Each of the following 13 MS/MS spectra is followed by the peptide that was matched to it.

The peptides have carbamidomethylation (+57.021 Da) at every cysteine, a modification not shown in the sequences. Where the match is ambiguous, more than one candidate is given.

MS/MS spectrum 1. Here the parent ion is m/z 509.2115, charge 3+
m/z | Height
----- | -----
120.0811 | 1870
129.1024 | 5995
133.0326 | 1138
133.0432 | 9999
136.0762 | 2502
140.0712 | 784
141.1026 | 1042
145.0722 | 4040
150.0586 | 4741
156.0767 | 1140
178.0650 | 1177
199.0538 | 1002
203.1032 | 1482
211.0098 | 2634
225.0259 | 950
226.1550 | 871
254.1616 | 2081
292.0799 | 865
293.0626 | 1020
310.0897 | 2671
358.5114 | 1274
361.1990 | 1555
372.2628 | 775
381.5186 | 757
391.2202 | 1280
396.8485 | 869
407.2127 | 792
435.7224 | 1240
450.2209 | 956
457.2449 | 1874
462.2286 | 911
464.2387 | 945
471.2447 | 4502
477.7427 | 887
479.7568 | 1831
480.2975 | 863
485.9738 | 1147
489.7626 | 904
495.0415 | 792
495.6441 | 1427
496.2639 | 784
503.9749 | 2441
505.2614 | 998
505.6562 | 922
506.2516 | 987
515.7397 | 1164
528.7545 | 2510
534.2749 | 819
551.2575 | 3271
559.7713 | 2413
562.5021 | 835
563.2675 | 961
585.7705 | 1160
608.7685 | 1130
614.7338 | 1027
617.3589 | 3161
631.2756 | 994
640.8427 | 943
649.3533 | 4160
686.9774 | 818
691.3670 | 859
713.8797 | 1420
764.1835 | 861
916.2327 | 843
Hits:
1) DPRHGKYMACCM [almost certain, 99%]
Peaks accounted for: immonium C(cam) at 133.0432, y1 at 150.0586, y2 at 310.0897, b9++ at 528.7545, immonium Y at 136.0762, b10++ at 608.7685, b4 at 506.2516, b5 at 563.2675, y2-H2O at 292.0799, b6 at 691.3670

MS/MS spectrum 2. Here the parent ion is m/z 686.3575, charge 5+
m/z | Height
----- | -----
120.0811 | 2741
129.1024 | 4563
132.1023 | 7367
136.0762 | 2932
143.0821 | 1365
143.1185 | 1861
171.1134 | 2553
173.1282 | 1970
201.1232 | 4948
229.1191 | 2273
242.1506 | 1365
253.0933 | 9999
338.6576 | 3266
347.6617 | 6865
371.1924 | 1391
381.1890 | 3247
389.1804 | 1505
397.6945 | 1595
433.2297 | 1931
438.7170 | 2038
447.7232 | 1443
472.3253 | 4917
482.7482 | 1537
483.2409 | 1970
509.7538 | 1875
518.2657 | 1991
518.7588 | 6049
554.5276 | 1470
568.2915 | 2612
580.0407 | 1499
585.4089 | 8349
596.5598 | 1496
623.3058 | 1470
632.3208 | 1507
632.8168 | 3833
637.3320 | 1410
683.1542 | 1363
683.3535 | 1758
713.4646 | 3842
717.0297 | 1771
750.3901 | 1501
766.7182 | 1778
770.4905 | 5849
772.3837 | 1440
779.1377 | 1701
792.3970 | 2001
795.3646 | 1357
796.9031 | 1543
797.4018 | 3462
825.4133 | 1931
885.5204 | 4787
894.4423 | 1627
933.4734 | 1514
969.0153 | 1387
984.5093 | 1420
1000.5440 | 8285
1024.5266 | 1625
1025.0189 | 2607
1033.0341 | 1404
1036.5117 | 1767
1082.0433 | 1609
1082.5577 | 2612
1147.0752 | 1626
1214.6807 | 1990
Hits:
1) DHKPTN[+0.9840]TVAAVEVENNKHVETLDDGQLRALL [highly likely, 90%]
Peaks accounted for: b2 at 253.0933, y5 at 585.4089, y9 at 1000.5440, y1 at 132.1023, b6++ at 347.6617, b10++ at 518.7588, y7 at 770.4905, internal-TV at 201.1232, y4 at 472.3253, y8 at 885.5204, y6 at 713.4646, b12++ at 632.8168, b6-H2O++ at 338.6576, b3 at 381.1890, b11++ at 568.2915, internal-VA at 171.1134, internal-VE at 229.1191, b8-H2O++ at 438.7170, y11 at 1214.6807, internal-TV-CO at 173.1282, b9++ at 483.2409, b10-H2O++ at 509.7538, internal-VA-CO at 143.1185, b10 at 1036.5117, b8 at 894.4423, y18-NH3++ at 1024.5266, b7-H2O++ at 389.1804, b8++ at 447.7232, b21+++ at 772.3837, y18++ at 1033.0341, internal-AAVE at 371.1924, internal-AA at 143.0821, internal-QL at 242.1506, b7 at 795.3646

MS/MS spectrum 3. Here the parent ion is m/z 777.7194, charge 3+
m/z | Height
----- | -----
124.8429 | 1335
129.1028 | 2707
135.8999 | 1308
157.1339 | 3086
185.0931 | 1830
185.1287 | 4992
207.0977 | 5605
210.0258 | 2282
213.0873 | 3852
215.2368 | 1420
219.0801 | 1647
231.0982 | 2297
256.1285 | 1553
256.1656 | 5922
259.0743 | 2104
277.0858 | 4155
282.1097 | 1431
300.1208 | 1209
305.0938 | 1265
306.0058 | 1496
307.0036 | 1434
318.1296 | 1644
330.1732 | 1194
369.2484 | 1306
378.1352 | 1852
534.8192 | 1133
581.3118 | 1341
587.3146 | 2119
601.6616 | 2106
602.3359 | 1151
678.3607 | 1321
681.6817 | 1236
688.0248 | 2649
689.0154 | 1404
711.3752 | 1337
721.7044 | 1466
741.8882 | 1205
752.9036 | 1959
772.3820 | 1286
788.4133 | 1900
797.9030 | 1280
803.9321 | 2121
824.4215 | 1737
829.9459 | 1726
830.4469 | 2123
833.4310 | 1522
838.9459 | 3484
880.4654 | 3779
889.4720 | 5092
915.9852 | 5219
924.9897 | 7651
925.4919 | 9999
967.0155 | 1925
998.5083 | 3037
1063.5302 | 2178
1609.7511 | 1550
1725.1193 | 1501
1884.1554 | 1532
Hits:
1) LAALGKDKGKYTEETATAM[+15.9949]ETS [highly likely, 90%]
Peaks accounted for: b18++ 13C at 925.4919, b18++ at 924.9897, b3 at 256.1656, y2 at 207.0977, b18-H2O++ at 915.9852, b17++ at 889.4720, b2 at 185.1287, internal-M[+15.9949]E at 277.0858, internal-TE-H2O at 213.0873, b17-H2O++ at 880.4654, b16++ at 838.9459, a2 at 157.1339, b19++ at 998.5083, internal-TE at 231.0982, b16-H2O++ 13C at 830.4469, internal-M[+15.9949]E-H2O at 259.0743, b14++ at 752.9036, internal-M[+15.9949]ET at 378.1352, b16-H2O++ at 829.9459, internal-AM[+15.9949] at 219.0801, y3-H2O at 318.1296, b4 at 369.2484

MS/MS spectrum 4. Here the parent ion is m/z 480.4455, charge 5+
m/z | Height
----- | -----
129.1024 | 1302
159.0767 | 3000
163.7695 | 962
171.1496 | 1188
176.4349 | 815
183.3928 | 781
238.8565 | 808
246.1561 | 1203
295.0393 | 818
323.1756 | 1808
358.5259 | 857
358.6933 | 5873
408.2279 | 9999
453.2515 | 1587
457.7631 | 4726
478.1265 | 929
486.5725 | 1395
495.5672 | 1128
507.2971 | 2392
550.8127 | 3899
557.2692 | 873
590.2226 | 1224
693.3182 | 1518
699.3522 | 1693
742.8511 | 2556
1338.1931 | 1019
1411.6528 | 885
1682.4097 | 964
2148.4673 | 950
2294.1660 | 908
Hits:
1) DACKN[+0.9840]ERKHSASVVVAGGREAR [highly likely, 85%]
Peaks accounted for: y8++ at 408.2279, y7++ at 358.6933, y9++ at 457.7631, y11++ at 550.8127, a2 at 159.0767, b13++ at 742.8511, y10++ at 507.2971, y6++ at 323.1756, y7-NH3 at 699.3522, b12++ at 693.3182, b5 at 590.2226, y2 at 246.1561, b13+++ at 495.5672

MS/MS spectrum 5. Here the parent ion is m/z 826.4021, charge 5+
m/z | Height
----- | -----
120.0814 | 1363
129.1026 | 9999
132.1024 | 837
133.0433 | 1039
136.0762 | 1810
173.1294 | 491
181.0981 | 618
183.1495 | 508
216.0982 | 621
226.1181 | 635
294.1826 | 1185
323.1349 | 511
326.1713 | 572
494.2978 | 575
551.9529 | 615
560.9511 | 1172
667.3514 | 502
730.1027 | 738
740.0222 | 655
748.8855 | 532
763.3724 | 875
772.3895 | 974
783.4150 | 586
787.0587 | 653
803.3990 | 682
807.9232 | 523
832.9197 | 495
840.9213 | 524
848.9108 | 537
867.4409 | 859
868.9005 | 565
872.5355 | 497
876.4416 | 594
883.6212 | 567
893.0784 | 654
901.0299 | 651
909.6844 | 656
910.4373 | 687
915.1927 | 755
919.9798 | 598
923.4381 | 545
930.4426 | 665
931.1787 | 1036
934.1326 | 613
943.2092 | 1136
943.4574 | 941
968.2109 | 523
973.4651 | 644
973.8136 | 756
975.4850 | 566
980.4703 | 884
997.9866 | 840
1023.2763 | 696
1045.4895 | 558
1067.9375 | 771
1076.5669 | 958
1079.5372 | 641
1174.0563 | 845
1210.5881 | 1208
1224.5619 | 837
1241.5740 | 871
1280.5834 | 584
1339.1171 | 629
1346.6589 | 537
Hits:
1) DNKLCSPRVLSCLHVFCEACIDKLMVNEAGDSLKF isolated at M+2 [highly likely, 90%]
Peaks accounted for: immonium F at 120.0814, y11 at 1210.5881, y2 at 294.1826, b14+++ at 560.9511, immonium C(cam) at 133.0433, b13++ at 772.3895, y9 at 980.4703, y20++ at 1174.0563, y10 at 1079.5372, b21++ at 1280.5834, y4 at 494.2978, b14++ at 840.9213

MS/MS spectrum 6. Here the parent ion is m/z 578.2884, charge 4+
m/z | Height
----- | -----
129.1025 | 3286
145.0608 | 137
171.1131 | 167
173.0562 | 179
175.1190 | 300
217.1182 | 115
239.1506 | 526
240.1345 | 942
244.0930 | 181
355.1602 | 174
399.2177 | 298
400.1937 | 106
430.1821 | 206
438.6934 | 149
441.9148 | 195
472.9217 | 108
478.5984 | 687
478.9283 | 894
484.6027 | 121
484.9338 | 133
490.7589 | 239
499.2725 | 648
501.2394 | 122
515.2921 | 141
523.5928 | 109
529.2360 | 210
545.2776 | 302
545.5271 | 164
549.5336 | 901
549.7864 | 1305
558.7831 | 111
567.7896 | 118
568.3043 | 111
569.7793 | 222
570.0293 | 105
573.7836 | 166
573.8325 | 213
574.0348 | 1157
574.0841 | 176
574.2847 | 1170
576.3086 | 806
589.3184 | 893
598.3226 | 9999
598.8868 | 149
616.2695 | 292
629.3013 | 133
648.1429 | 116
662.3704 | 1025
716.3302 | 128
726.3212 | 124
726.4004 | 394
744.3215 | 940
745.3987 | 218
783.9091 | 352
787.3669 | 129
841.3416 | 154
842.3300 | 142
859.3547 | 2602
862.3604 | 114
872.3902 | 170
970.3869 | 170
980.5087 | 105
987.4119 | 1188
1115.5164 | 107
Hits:
1) DGARESQDQKPTPRHSIMTR [almost certain, 99%]
Peaks accounted for: y10++ at 598.3226, b8 at 859.3547, y19++++ 13C at 549.7864, b9 at 987.4119, precursor-NH3++++ 13C at 574.2847, precursor-NH3++++ at 574.0348, y11++ at 662.3704, b7 at 744.3215, y19++++ at 549.5336, y5-H2O at 589.3184, y8++ at 499.2725, y12++ at 726.4004, y13++ at 783.9091, y1 at 175.1190, y10+++ at 399.2177, b6 at 616.2695, y8-NH3++ at 490.7589, b5 at 529.2360, b8++ at 430.1821, y11+++ at 441.9148, b3 at 244.0930, b2 at 173.0562, b9-NH3 at 970.3869, precursor-H2O++++ at 573.7836, b8-H2O at 841.3416, b8-NH3 at 842.3300, a2 at 145.0608, y12+++ 13C at 484.9338, a7 at 716.3302, b7-H2O at 726.3212, a5 at 501.2394, y12+++ at 484.6027, b10 at 1115.5164, b4 at 400.1937, y8-NH3 at 980.5087

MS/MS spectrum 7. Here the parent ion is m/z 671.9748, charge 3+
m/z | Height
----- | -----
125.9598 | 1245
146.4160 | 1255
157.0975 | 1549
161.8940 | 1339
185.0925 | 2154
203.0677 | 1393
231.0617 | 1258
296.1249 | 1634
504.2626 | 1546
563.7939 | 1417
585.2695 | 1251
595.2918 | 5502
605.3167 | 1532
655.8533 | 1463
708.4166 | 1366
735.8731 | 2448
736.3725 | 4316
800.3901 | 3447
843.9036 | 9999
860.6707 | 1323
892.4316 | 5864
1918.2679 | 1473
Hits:
1) DDPSECAILHRSEPTRM [highly likely, 90%]
Peaks accounted for: y14++ at 843.9036, y15++ at 892.4316, y15+++ at 595.2918, y12++ 13C at 736.3725, y13++ at 800.3901, y12++ at 735.8731, internal-PS at 185.0925, internal-PS-CO at 157.0975, y4 at 504.2626, y11++ at 655.8533, y9++ at 563.7939, a2 at 203.0677, b2 at 231.0617

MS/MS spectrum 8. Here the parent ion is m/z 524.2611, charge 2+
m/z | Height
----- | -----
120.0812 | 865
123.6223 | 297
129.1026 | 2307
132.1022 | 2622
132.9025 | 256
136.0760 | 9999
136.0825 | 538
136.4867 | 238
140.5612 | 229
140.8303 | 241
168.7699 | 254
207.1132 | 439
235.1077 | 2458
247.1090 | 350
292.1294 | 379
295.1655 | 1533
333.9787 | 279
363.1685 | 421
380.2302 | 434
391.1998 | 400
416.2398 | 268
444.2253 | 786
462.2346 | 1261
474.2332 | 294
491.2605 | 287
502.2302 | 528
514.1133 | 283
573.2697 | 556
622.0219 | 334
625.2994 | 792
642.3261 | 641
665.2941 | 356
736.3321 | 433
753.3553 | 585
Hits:
1) DFKAYQYL [almost certain, 99%]
Peaks accounted for: immonium Y at 136.0760, y1 at 132.1022, a2 at 235.1077, y2 at 295.1655, b4 at 462.2346, immonium F at 120.0812, b5 at 625.2994, b4-H2O at 444.2253, b6 at 753.3553, b6-NH3 at 736.3321, internal-AYQ at 363.1685, b3 at 391.1998, internal-YQ at 292.1294, internal-KAYQ at 491.2605

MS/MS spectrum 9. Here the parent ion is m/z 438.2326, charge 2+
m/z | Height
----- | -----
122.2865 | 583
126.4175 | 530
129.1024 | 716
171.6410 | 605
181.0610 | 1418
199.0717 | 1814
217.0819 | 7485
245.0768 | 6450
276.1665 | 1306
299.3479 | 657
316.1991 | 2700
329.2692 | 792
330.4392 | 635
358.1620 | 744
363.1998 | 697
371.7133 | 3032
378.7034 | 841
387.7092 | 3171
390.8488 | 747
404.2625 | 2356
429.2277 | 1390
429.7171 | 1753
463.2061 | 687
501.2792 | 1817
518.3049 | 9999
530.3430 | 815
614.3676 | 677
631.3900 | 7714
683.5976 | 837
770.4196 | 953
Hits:
1) DEINKRT [almost certain, 99%]
Peaks accounted for: y4 at 518.3049, y5 at 631.3900, a2 at 217.0819, b2 at 245.0768, y6-H2O++ at 371.7133, y5++ at 316.1991, y3 at 404.2625, y4-NH3 at 501.2792, precursor-NH3++ at 429.7171, precursor-H2O++ at 429.2277, y2 at 276.1665, b6++ at 378.7034, b3 at 358.1620, y5-NH3 at 614.3676

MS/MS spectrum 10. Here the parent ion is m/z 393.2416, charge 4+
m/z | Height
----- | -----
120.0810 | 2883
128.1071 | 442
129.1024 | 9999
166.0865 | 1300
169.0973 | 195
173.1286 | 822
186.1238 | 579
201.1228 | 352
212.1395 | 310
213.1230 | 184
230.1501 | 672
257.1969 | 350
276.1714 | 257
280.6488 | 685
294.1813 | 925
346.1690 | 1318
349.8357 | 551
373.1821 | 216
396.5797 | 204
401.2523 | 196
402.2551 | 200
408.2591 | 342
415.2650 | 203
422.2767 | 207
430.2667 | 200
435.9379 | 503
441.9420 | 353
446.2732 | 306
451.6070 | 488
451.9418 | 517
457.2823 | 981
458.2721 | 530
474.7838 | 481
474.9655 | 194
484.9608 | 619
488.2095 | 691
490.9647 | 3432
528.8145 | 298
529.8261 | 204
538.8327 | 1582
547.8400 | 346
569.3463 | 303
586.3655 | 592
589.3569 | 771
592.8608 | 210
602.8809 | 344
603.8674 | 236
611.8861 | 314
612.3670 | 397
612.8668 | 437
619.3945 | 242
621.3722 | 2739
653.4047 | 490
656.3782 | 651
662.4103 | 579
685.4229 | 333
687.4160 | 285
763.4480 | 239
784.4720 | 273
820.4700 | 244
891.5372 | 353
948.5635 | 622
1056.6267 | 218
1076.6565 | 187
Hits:
1) VTKGKGSKKSFKKF [almost certain, 99%]
Peaks accounted for: y13+++ at 490.9647, immonium F at 120.0810, y11++ at 621.3722, y1 at 166.0865, y12+++ at 457.2823, y2 at 294.1813, a2 at 173.1286, y5 at 656.3782, y11-H2O++ 13C at 612.8668, y11-H2O++ at 612.3670, b2 at 201.1228, y12++ at 685.4229, y4 at 569.3463, y9++ at 528.8145, y6 at 784.4720, y2-H2O at 276.1714, y9 at 1056.6267, y10++ at 592.8608, y3 at 422.2767, internal-TKGK at 415.2650, internal-KGSK at 401.2523

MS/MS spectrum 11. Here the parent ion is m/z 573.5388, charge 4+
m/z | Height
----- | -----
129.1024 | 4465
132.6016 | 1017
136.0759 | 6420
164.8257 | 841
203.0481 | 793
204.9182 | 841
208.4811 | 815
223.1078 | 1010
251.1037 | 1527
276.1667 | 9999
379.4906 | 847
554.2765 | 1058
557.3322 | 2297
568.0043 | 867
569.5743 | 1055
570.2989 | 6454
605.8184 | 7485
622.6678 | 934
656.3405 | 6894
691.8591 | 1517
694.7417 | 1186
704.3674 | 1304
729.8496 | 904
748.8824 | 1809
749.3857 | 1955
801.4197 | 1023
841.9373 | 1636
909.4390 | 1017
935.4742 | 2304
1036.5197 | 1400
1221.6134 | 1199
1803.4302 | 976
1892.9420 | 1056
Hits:
1) YSEKTSVNATAGGARAAPAPDTR [highly likely, 90%]
Peaks accounted for: y2 at 276.1667, y13++ at 605.8184, y6 at 656.3405, y12++ at 570.2989, immonium Y at 136.0759, y16++ 13C at 749.3857, y16++ at 748.8824, y18++ at 841.9373, b2 at 251.1037, y15++ at 691.8591, b8 at 909.4390, a2 at 223.1078

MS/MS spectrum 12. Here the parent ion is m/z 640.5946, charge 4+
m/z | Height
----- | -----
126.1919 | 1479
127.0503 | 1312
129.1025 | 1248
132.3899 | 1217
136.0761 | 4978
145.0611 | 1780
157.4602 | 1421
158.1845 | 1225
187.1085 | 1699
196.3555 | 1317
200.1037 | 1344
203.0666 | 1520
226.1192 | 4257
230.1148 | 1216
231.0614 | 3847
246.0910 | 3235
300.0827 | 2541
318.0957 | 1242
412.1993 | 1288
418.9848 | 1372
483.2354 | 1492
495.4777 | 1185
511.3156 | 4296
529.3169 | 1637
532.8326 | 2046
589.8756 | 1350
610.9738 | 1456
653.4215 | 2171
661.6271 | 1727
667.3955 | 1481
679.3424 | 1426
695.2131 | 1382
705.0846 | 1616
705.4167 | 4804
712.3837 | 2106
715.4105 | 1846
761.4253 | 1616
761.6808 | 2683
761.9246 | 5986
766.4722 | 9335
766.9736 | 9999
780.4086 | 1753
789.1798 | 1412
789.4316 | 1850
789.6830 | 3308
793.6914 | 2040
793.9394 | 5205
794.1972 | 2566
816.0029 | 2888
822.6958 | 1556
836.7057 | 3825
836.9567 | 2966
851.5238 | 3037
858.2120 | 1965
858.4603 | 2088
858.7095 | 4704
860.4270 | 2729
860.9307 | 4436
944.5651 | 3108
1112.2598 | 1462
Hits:
1) DDSEPQWAVPEKLPEIIPRIAR [highly likely, 90%]
Peaks accounted for: y13++ 13C at 766.9736, y13++ at 766.4722, y13+++ at 511.3156, b2 at 231.0614, y16++ at 944.5651, y15++ at 851.5238, y14++ at 816.0029, b3-H2O at 300.0827, y11++ at 653.4215, y9++ at 532.8326, y18+++ at 705.0846, a2 at 203.0666, internal-PQWA at 483.2354, internal-PQW at 412.1993, b3 at 318.0957

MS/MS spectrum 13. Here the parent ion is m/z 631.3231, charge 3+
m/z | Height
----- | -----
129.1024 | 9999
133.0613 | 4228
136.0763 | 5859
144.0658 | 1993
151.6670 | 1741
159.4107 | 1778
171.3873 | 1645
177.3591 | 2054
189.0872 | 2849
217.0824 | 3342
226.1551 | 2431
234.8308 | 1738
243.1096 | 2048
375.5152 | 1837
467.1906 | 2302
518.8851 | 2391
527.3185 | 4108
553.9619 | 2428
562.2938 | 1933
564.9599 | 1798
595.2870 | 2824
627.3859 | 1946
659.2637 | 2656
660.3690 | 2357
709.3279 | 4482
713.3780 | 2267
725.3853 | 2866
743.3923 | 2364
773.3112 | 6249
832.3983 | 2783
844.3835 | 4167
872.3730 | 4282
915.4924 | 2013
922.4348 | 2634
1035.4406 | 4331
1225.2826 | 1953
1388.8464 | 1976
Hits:
1) DTPKSITVQNVNKYGNN [highly likely, 90%]
Peaks accounted for: immonium Y at 136.0763, y6 at 709.3279, y1 at 133.0613, internal-PKSIT at 527.3185, b2 at 217.0824, b7-H2O at 725.3853, a2 at 189.0872, y5 at 595.2870, y8 at 922.4348, b7 at 743.3923, y4 at 467.1906, b13++ at 713.3780

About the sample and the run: Sample origin: Trichoplusia ni. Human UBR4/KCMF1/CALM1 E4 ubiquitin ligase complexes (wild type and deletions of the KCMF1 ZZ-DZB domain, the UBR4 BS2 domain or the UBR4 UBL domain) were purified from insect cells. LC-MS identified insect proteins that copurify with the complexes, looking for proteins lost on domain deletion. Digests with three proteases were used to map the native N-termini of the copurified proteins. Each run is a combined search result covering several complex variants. Conditions of this sample: strain: High Five cells; material: purified recombinant human UBR4/KCMF1/CALM1 complex with copurified insect proteins; extract: HisTrap affinity and size-exclusion purification. Proteins were digested with Asp-N. Fragmentation by HCD; spectra measured on Orbitrap Exploris 480.